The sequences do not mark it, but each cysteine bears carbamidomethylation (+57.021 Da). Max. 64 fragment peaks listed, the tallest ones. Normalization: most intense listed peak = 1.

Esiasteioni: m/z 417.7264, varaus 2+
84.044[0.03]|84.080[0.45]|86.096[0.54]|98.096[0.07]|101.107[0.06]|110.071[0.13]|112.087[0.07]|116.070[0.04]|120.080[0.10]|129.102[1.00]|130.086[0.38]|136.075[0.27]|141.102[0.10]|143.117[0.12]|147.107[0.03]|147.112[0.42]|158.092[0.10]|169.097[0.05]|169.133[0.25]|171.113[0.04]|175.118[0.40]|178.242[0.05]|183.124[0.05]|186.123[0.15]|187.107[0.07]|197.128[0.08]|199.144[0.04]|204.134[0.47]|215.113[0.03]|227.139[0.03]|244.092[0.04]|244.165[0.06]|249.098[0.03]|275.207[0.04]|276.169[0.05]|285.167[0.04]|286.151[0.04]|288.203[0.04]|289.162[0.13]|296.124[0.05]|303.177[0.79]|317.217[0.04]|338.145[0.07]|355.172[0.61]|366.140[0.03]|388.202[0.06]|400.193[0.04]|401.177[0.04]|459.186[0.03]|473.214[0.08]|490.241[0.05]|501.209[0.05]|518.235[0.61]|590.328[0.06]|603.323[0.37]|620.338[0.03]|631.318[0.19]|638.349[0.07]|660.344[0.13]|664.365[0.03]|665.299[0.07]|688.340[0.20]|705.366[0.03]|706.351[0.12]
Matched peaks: y1 147.112; y2 204.134; y3 317.217; b1 183.124; b3 355.172; b4 518.235; b5 631.318; b6 688.340; y1-H2O 129.102; y1-NH3 130.086; y2-H2O 186.123; y2-NH3 187.107; b3-NH3 338.145; b4-NH3 501.209; a4 490.241; a5 603.323; a6 660.344; imm K-NH3 84.080; imm L/I 86.096; imm K 101.107; imm R-NH3 112.087; imm Y 136.075
First choice: (+26.02)-RGDYLGK
Certainty: 0.85
Alternatives: something else, 0.15
Modifications: an acetaldehyde adduct on the N-terminus | Error: -1.6 ppm | Matched intensity: 63% | Source protein: CTP synthase (pyrG, A0A2A6EDT4) | Residues: 106-112 | Protein's organism: Prevotella intermedia | Neutral mass: 833.438 Da

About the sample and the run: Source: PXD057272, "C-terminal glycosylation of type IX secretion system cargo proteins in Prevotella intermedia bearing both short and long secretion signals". This one is from Prevotella intermedia ATCC 25611 = DSM 20706. Sample details: strain: ATCC 25611; medium: brain-heart infusion and tryptic soy broth with hemin, vitamin K and cysteine; time: 24 h growth. Peptides were produced with trypsin as the protease. The data come from Orbitrap Fusion Lumos.